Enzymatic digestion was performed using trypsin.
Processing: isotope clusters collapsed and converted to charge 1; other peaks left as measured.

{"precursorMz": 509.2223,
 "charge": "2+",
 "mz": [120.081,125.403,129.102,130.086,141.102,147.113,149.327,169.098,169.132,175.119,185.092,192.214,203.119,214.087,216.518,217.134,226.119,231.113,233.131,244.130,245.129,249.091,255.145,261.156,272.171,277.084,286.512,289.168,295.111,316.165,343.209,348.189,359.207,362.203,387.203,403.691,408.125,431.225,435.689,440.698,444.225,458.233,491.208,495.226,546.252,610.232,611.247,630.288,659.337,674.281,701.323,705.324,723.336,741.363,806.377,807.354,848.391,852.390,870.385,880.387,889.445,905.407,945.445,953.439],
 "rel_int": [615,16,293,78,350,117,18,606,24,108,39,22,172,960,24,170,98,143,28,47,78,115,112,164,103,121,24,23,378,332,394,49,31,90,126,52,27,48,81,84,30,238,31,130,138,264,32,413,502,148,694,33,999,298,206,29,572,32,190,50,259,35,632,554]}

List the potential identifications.
FM(ox)IDM(ox)SNK
Posterior probability: 99%

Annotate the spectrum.
imm(F) = 120.08 | y1-H2O = 129.10 | y1-NH3 = 130.09 | y1 = 147.11 | b2-CH4SO = 231.11 | y2-NH3 = 244.13 | y2 = 261.16 | b2 = 295.11 | y3 = 348.19 | y7-CH4SO++ = 403.69 | y4-CH4SO = 431.23 | y7++ = 435.69 | y4 = 495.23 | y5-CH4SO = 546.25 | y6-CH4SO = 659.34 | y6-H2O = 705.32 | y6 = 723.34 | y7-CH4SO = 806.38

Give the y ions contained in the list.
y1, y2, y3, y4, y6 and y7.

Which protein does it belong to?
Heat shock protein 75 kDa, mitochondrial (Hsp75, A0A5Q0TYX0, Spodoptera frugiperda), residues 433 to 440; it is shared, with other genes numbering 3.

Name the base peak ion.
m/z 723.336 is labelled y6, which refers to the last 6 residues (IDMSNK), charge 1+.